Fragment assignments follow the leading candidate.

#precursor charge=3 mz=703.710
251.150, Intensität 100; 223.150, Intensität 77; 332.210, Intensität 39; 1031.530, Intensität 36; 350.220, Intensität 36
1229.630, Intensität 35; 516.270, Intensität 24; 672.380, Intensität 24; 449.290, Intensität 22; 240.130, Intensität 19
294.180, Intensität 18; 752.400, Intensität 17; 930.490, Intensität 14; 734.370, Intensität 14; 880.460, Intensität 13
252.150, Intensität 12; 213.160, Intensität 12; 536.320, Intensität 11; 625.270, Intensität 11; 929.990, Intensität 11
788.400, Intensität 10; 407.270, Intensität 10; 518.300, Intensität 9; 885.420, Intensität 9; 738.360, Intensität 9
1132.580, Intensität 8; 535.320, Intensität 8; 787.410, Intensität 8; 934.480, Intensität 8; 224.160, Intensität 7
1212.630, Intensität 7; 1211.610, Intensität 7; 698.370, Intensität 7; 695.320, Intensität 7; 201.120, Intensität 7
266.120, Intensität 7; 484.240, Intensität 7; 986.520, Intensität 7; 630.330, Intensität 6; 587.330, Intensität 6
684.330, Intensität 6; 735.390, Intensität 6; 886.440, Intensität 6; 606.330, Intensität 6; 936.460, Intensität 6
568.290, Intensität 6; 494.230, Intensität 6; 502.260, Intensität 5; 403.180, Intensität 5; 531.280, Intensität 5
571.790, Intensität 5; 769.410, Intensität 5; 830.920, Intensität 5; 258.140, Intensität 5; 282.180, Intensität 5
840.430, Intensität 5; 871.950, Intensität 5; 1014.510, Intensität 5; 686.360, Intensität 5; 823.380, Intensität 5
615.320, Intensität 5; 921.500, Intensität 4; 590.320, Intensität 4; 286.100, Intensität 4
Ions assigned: y2 +FK at 294.180; y3 +L at 407.270; y4 +Q at 535.320; y5 +H at 672.380; y6 +D at 787.410; y7 +F at 934.480; y8 +P at 1031.530; y8²⁺ at 516.270; y9 +T at 1132.580; y10 +P at 1229.630; y10²⁺ at 615.320; y14²⁺ at 830.920; y15²⁺ +V at 880.460; y16²⁺ +V at 929.990; y17²⁺ +L at 986.520; b2 +HL at 251.150; b3 +V at 350.220; b4 +V at 449.290; b5 +S at 536.320; b7 +SE at 752.400; y6-H2O at 769.410; y8-NH3 at 1014.510; y10-H2O at 1211.610; y15-NH3²⁺ at 871.950; b3-H2O at 332.210; b10-NH3²⁺ at 531.280; internal LV at 213.160; internal VSSE at 403.180; internal PFDHQ at 625.270; internal PTPFDH at 695.320; internal PFDHQL at 738.360; y16²⁺+i at 930.490
Top candidate: HLVVSSEKPTPFDHQLFK
Confidence in the match: 99%
Mods: none; Molecular formula: C98H149N25O27; Theoretical neutral mass: 2108.1055 Da; Intensity explained: 64%; Cleavages seen: 15 of 17; Observed mass: 2108.108 Da; Order not fixed by the main ion series: S6-E7, F17-K18

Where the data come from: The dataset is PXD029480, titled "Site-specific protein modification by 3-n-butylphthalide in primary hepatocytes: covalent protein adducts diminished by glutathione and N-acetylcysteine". The sample was taken from Rattus norvegicus. The study compares the hepatotoxicity of 3-n-butylphthalide and its major metabolites in primary human and rat hepatocytes, and maps covalent protein adducts formed by the reactive metabolite 3-OH-NBP. It also tests whether glutathione or N-acetylcysteine reduces these adducts. The single deposited run appears to be a control sample from rat hepatocytes. The protease used was trypsin. MS/MS acquired on Q Exactive HF-X.